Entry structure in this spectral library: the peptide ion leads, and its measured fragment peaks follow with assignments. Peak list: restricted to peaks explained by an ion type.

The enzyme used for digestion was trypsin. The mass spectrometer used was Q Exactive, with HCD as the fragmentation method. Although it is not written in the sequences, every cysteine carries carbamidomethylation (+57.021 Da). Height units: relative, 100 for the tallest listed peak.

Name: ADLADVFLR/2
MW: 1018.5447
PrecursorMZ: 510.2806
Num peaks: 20
120.081 95 imm. F
157.134 16 int(LA-CO)
158.093 3 y1-NH3
159.077 21 a2
175.119 27 y1
185.129 14 int(LA)
187.072 29 b2
201.124 23 int(DL-CO)
219.150 26 int(VF-CO)
229.118 11 int(DL)
247.144 4 int(VF)
288.204 4 y2
300.156 32 b3
325.185 4 y5^2
435.273 27 y3
534.341 53 y4
649.368 88 y5
720.405 100 y6
833.487 29 y7
948.514 5 y8
P(correct): 99%

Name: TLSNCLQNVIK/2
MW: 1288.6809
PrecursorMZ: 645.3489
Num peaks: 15
101.071 15 imm. Q
129.103 96 y1-H2O
130.087 14 y1-NH3
133.043 7 imm. C(cam)
147.113 31 y1
187.144 100 a2
215.139 27 b2
260.197 10 y2
473.308 8 y4
601.373 11 y5
636.835 6 prec-NH3^2
714.454 15 y6
874.481 17 y7
988.531 10 y8
1075.560 51 y9
P(correct): 99%